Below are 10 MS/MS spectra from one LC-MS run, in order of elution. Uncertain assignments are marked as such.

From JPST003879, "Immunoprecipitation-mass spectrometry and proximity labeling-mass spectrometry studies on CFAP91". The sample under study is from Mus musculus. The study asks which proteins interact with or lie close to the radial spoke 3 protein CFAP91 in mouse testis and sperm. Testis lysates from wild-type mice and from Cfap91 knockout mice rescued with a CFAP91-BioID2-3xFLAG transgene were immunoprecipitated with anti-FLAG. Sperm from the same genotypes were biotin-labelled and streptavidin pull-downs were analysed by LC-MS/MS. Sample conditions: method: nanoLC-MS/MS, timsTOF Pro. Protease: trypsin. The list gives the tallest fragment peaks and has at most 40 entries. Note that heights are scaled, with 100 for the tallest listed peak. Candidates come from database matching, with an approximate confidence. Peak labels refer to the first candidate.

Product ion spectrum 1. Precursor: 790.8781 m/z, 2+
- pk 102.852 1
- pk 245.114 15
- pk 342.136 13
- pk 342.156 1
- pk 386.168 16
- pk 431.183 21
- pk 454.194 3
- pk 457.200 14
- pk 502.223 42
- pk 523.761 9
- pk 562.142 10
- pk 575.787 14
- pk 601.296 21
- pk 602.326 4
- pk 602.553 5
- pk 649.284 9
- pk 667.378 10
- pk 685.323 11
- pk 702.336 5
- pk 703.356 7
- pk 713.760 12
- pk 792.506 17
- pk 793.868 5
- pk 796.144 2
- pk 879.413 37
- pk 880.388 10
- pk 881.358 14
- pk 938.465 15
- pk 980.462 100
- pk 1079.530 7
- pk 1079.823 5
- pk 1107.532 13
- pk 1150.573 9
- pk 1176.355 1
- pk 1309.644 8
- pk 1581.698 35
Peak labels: 879.413 [y9]; 980.462 [y10 +T]; 1079.530 [y11 +V]; 1150.573 [y12 +A]; 575.787 [y12^2+]; 431.183 [b4]; 502.223 [b5 +A]; 601.296 [b6 +V]; 702.336 [b7 +T]; 342.136 [b3-18]; 685.323 [b7-17]
Best hit: (+57.02)-SQSAAVTPSSSTSSAR
Reliability: 40%

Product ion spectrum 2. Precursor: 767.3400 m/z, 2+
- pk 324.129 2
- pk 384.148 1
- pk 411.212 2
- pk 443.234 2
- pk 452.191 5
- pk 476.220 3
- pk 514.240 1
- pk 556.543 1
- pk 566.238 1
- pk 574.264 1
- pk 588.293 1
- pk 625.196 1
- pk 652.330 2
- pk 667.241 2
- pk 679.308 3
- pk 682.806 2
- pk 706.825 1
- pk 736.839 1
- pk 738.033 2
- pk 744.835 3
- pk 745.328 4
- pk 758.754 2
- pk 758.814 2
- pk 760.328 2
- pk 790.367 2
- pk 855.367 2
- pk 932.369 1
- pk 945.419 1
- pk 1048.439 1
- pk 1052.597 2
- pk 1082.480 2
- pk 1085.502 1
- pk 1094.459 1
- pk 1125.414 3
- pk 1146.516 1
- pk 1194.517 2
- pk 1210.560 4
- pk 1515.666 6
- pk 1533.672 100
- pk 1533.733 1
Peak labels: 855.367 [y8]; 1082.480 [y10 +NI]; 1210.560 [y11 +Q]; 324.129 [b2 +(+57.02)-HE]; 452.191 [b3 +Q]; 566.238 [b4 +N]; 679.308 [b5 +I]; 476.220 [y9-17^2+]; 758.814 [prec-17^2+]; 1533.672 [prec]
Best hit: (+57.02)-HEQNIDC(+57.02)GGGYVK
Reliability: 35%

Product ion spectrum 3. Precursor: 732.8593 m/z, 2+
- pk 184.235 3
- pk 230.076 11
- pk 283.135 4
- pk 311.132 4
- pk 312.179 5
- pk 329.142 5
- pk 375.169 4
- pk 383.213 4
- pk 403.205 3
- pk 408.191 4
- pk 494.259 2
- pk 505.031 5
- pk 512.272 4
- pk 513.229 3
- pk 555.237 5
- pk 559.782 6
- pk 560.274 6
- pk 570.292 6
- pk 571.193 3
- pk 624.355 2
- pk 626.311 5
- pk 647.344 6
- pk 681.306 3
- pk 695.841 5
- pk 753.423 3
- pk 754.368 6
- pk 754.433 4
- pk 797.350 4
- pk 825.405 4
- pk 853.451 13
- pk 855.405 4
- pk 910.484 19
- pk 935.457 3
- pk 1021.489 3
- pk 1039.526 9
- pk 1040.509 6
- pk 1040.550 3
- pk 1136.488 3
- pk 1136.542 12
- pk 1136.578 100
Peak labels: 312.179 [y2 +HR]; 383.213 [y3 +A]; 624.355 [y5 +LQ]; 853.451 [y7 +TQ]; 910.484 [y8 +G]; 1039.526 [y9 +E]; 1136.578 [y10 +P]; 230.076 [b2 +(+57.02)-DG]; 329.142 [b3 +V]; 555.237 [b5 +PE]; 559.782 [y10-18^2+]; 560.274 [y10-17^2+]; 311.132 [b3-18]; 408.191 [b4-18]; 513.229 [internal PEGTQ]; 626.311 [internal PEGTQL]
Best hit: (+57.02)-DGVPEGTQLQAHR
Reliability: 55%
Not ruled out: D(+57.02)GVPEGTQLQAHR 15%

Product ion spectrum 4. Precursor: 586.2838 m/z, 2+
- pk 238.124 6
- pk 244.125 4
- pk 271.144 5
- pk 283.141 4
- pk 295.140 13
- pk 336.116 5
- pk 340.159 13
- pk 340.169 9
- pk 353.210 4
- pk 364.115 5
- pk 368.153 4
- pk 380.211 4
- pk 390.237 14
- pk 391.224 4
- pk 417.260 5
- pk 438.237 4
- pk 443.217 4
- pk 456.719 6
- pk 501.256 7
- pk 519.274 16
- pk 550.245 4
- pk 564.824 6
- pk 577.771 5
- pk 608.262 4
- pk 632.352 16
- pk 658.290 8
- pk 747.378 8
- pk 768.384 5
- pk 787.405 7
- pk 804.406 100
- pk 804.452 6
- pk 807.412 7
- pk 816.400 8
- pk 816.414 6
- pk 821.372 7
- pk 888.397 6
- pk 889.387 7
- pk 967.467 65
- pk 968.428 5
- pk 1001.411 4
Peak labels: 390.237 [y3 +KDK]; 519.274 [y4 +E]; 632.352 [y5 +L]; 747.378 [y6 +D]; 804.406 [y7 +G]; 967.467 [y8 +Y]; 368.153 [b2 +(+57.02)-FY]; 244.125 [y2-18]; 501.256 [y4-18]; 340.169 [a2]; 577.771 [prec-17^2+]; 336.116 [internal YGD]
Best hit: (+57.02)-FYGDLEKDK
Reliability: 85%
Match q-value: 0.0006 | Order not shown by the fragments: K7-K9

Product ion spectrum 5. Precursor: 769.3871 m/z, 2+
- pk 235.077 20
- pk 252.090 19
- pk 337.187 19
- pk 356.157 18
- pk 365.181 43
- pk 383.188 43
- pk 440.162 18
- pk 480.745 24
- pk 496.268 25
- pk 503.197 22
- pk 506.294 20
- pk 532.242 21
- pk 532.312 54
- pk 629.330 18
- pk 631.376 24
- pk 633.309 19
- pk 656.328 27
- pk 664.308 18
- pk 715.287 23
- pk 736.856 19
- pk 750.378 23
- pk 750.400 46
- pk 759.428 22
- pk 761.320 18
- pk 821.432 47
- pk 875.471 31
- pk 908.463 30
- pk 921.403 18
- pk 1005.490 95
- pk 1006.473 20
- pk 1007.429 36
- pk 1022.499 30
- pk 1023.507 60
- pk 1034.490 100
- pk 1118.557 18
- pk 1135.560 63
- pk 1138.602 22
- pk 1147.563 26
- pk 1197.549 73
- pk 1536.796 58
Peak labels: 532.312 [y5]; 631.376 [y6 +V]; 759.428 [y7 +Q]; 1034.490 [y9 +C(+57.02)D]; 1197.549 [y10 +Y]; 664.308 [b5]; 1006.473 [b8 +DQV]; 761.320 [b6-18]
Best hit: (+57.02)-VALYC(+57.02)DQVLQGSK
Reliability: 65%

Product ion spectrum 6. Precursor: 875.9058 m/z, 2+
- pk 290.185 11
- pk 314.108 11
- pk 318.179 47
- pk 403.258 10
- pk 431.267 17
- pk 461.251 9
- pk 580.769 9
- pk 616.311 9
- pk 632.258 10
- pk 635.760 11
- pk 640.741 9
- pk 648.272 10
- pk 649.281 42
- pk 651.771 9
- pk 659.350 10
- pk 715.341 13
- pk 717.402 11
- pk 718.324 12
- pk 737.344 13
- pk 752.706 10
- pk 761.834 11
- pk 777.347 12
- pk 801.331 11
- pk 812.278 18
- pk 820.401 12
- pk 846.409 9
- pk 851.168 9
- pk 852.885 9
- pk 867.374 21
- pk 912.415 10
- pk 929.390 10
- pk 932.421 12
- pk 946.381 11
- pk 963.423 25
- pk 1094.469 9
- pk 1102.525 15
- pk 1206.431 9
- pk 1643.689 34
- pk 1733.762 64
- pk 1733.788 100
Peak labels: 649.281 [y6]; 777.347 [y7 +Q]; 963.423 [y8 +W]; 318.179 [b2 +(+57.02)-IF]; 431.267 [b3 +I]; 659.350 [b5 +NN]; 1102.525 [b8 +EWQ]; 632.258 [y6-17]; 946.381 [y8-17]; 651.771 [y11-18^2+]; 290.185 [a2]
Best hit: (+57.02)-IFINNEWQNSESGR
Reliability: 40%

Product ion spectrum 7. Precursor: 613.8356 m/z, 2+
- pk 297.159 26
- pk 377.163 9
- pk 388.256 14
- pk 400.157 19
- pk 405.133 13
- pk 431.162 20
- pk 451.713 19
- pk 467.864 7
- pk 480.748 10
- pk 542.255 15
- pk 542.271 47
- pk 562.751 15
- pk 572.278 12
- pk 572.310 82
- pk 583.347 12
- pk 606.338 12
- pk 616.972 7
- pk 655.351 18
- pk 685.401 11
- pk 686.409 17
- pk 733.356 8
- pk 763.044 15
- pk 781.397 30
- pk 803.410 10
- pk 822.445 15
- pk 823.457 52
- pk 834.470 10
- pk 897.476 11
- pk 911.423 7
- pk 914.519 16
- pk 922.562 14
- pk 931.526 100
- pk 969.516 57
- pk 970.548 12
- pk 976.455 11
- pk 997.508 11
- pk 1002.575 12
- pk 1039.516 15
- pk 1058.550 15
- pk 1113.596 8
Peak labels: 572.310 [y5]; 685.401 [y6 +L]; 822.445 [y7 +H]; 969.516 [y8 +F]; 542.271 [b5]; 655.351 [b6 +L]; 1039.516 [y9-17]
Best hit: GISFHLPVNSR
Reliability: 75%

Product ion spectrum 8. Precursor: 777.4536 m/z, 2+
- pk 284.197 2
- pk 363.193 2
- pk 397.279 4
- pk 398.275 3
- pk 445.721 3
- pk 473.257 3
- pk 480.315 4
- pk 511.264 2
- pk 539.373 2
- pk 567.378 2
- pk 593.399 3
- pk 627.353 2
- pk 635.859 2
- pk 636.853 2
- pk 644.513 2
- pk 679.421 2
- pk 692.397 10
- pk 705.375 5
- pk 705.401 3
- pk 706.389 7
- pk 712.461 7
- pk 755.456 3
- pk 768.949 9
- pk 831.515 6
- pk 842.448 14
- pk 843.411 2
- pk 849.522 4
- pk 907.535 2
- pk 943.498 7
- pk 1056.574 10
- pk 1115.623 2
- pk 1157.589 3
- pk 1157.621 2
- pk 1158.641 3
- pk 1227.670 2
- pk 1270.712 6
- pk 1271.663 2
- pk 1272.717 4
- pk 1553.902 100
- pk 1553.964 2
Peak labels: 363.193 [y3 +STR]; 705.401 [y7]; 842.448 [y8 +H]; 943.498 [y9 +T]; 1056.574 [y10 +L]; 1157.621 [y11 +T]; 1270.712 [y12 +L]; 635.859 [y12^2+]; 692.397 [y13^2+ +I]; 284.197 [b2 +(+57.02)-LI]; 397.279 [b3 +L]; 712.461 [b6 +TLT]; 849.522 [b7 +H]; 627.353 [y12-17^2+]; 480.315 [b4-18]; 593.399 [b5-18]; 831.515 [b7-18]; 768.949 [prec-17^2+]; 1553.902 [prec]
Best hit: (+57.02)-LILTLTHGSVVSTR
Reliability: 85%
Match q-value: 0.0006 | Order not shown by the fragments: G8-V11, S12-R14

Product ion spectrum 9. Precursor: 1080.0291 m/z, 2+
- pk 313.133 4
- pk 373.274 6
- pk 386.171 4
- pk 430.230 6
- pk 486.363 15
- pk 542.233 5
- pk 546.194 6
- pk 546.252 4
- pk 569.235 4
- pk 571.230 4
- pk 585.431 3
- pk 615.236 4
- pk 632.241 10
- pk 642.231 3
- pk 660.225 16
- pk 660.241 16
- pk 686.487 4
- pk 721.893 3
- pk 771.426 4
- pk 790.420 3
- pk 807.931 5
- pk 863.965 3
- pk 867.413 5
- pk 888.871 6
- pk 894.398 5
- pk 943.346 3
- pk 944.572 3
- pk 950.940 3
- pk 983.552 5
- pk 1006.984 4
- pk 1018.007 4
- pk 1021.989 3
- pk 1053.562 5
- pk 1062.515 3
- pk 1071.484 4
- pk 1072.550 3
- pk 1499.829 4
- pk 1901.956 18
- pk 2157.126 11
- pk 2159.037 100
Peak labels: 373.274 [y3 +LIK]; 486.363 [y4 +L]; 585.431 [y5 +V]; 686.487 [y6 +T]; 1499.829 [y13]; 1901.956 [y16 +QC(+57.02)N]; 386.171 [b3 +(+57.02)-AEQ]; 546.194 [b4 +C(+57.02)]; 660.241 [b5 +N]; 943.346 [b8 +PGE]; 1006.984 [y17-18^2+]; 642.231 [b5-18]; 632.241 [a5]; 2159.037 [prec]
Best hit: (+57.02)-AEQC(+57.02)NPGELC(+57.02)QETVLLIK
Reliability: 70%

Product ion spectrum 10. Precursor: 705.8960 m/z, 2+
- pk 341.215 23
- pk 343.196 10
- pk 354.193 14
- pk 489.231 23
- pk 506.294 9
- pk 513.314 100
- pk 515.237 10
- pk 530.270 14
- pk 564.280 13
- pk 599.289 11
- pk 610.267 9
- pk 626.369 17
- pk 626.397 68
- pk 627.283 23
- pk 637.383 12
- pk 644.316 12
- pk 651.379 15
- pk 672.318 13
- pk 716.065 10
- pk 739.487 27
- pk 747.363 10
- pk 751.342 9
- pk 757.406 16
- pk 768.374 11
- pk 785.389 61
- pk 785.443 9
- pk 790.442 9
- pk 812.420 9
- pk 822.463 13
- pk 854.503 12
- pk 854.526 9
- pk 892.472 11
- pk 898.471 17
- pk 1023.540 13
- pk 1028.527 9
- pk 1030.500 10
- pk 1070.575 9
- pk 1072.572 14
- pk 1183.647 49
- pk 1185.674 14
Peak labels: 513.314 [y4]; 626.397 [y5 +I]; 739.487 [y6 +I]; 1070.575 [y9 +GC(+57.02)N]; 1183.647 [y10 +L]; 341.215 [b3 +(+57.02)-GLL]; 672.318 [b6 +GC(+57.02)N]; 785.389 [b7 +I]; 898.471 [b8 +I]; 768.374 [b7-17]; 644.316 [a6]; 757.406 [a7]
Best hit: (+57.02)-GLLGC(+57.02)NIIPLQR
Reliability: 40%